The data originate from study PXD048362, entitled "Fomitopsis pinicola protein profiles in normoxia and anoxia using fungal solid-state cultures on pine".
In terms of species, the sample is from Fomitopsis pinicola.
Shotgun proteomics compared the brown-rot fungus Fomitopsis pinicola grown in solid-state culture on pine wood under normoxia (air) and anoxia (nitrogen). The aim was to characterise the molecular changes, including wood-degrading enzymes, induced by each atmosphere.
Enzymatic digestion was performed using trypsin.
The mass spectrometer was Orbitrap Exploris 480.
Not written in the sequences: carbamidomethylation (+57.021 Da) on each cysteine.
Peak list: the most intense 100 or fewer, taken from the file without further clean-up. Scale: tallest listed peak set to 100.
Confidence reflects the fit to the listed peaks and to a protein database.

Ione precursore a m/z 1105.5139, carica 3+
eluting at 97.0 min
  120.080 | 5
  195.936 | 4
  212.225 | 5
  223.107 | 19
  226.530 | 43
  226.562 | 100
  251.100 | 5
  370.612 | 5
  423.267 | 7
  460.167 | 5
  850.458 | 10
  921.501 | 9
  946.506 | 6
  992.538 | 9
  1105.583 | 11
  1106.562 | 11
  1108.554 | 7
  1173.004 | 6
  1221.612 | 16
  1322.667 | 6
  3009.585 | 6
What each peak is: y3 at 423.267 | y8 at 850.458 | y9 at 921.501 | y10 at 992.538 | y12 at 1221.612 | b2 at 251.100 | a2 at 223.107
Candidate: SYGSTSASEASSHLSDELNAVNDAAGAALDYLK (0.60); else anything else (0.40)
Observed mass: 3313.520 Da